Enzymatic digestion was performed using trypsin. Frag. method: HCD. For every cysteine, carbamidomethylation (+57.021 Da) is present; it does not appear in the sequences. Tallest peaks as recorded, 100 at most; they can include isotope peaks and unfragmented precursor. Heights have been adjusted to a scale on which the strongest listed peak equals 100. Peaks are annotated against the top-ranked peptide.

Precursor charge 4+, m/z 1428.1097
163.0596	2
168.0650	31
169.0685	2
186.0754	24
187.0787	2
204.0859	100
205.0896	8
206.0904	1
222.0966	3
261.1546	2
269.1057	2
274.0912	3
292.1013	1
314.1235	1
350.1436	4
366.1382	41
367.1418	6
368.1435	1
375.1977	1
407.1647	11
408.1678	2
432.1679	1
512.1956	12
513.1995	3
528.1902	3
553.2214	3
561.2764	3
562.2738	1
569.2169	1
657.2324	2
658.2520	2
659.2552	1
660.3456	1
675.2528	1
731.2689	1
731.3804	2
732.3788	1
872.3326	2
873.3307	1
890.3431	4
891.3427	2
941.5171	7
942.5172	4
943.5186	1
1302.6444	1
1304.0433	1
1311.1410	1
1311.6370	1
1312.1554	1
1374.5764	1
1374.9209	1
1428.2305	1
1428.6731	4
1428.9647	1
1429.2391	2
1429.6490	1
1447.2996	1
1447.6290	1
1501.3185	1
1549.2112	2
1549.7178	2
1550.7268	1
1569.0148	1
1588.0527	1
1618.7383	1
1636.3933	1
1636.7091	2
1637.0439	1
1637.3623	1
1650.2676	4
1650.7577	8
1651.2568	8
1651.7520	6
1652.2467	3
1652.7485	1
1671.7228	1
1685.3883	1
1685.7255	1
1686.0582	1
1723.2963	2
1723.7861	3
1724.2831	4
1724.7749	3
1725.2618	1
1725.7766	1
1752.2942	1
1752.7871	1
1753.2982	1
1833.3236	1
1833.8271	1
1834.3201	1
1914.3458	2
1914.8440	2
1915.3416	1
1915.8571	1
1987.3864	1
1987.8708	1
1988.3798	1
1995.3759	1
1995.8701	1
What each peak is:
- 168.0650: HexNAc-2H2O
- 169.0685: HexNAc-2H2O iso1
- 186.0754: HexNAc-H2O
- 187.0787: HexNAc-H2O iso1
- 204.0859: HexNAc
- 205.0896: HexNAc iso1
- 206.0904: HexNAc iso2
- 261.1546: y3
- 269.1057: b2
- 274.0912: NeuAc-H2O
- 292.1013: NeuAc
- 366.1382: HexHexNAc
- 367.1418: HexHexNAc iso1
- 368.1435: HexHexNAc iso2
- 375.1977: y4
- 512.1956: HexHexNAcFuc
- 513.1995: HexHexNAcFuc iso1
- 528.1902: Hex2HexNAc
- 561.2764: y5
- 657.2324: HexHexNAcNeuAc
- 660.3456: y6
- 675.2528: b5
- 731.3804: y7
- 732.3788: y7 iso1
- 872.3326: b7-H2O
- 873.3307: b7-H2O iso1
- 890.3431: b7
- 891.3427: b7 iso1
- 941.5171: y9
- 942.5172: y9 iso1
- 943.5186: y9 iso2
- 1650.2676: Y1++
- 1650.7577: Y1++ iso1
- 1651.2568: Y1++ iso2
- 1651.7520: Y1++ iso3
- 1723.2963: Y1+Fuc++
- 1723.7861: Y1+Fuc++ iso1
- 1724.2831: Y1+Fuc++ iso2
- 1724.7749: Y1+Fuc++ iso3
First choice: MHYDQSQPPYYNVTAM(+15.99)NVPIAVWNGGK carrying about 2612 Da of N-glycan of unsettled composition, taking the precursor as the M+1 isotope peak
P(correct): 0.90
Other candidates: none close
Measured neutral mass: 5708.410 Da